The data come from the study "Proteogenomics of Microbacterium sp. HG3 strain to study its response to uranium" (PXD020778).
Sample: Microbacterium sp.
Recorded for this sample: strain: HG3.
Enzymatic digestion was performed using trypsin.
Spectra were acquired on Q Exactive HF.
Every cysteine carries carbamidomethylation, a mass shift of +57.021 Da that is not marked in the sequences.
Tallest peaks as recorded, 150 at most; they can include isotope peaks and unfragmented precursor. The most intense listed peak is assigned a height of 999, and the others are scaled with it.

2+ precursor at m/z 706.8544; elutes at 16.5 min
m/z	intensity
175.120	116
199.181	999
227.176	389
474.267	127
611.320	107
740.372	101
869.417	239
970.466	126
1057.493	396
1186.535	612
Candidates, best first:
* IIESTEEHGLER [99%]
Formula: C59H97N17O23; Monoisotopic mass: 1411.6943 Da; Bonds covered: 8 of 11; Protein: Pyruvate kinase (pyk, A0AAD4A091); Observed mass: 1411.694 Da; Order not shown by the fragments: G9-E11
Peak assignments: a2 at 199.181, y10 at 1186.535, y9 at 1057.493, b2 at 227.176, y7 at 869.417, y4 at 474.267, y8 at 970.466, y1 at 175.120, y5 at 611.320, y6 at 740.372